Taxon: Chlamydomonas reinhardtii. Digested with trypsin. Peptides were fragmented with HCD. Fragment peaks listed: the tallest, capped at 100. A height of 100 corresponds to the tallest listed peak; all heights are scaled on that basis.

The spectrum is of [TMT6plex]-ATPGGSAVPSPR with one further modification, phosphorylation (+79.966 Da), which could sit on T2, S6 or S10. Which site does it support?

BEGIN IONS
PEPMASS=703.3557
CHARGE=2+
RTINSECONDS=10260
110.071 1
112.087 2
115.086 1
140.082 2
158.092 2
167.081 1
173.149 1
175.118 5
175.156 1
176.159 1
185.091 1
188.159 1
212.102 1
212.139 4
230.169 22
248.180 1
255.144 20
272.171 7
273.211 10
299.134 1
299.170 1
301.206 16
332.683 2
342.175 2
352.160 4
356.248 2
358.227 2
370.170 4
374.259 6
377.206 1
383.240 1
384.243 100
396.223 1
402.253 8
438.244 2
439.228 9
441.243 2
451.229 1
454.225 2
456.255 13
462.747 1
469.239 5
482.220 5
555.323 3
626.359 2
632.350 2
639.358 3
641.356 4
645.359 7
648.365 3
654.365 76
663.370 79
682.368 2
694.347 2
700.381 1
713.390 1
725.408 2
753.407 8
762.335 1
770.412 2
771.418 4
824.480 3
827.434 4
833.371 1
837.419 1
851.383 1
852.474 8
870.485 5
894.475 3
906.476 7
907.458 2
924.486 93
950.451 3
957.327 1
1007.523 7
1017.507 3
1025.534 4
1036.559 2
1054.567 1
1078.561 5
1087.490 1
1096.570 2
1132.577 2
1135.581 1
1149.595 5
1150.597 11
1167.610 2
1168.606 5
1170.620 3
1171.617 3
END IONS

Result: site T2, [TMT6plex]-AT[Phospho]PGGSAVPSPR. With the modification on T2 there is a fit to b2 at 482.220, y9 at 827.434 and y10 at 924.486; with it on S6 there is not. When tested against y4 at 456.255, b2 at 482.220 and y10 at 924.486, the placement at T2 holds and the placement at S10 does not.

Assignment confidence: 99%
Fragment assignments: 175.118 y1, 272.171 y2, 456.255 y4, 555.323 y5, 626.359 y6, 713.390 y7, 770.412 y8, 827.434 y9, 924.486 y10, 462.747 y10^2, 301.206 b1, 482.220 b2, 851.383 b7, 950.451 b8, 158.092 y1-NH3, 255.144 y2-NH3, 342.175 y3-NH3, 438.244 y4-H2O, 439.228 y4-NH3, 906.476 y10-H2O, 907.458 y10-NH3, 1007.523 y11-H3PO4, 1087.490 y11-H2O, 384.243 b2-H3PO4, 682.368 b6-H3PO4, 762.335 b6-H2O, 753.407 b7-H3PO4, 833.371 b7-H2O, 852.474 b8-H3PO4, 1036.559 b10-H3PO4, 273.211 a1, 454.225 a2, 654.365 p-H3PO4^2, 694.347 p-H2O^2, 167.081 internal-PS-H2O, 185.091 internal-PS, 212.102 internal-PGG, 299.134 internal-PGGS, 370.170 internal-PGGSA, 469.239 internal-PGGSAV, 112.087 Imm-R-NH3, 230.169 tag ion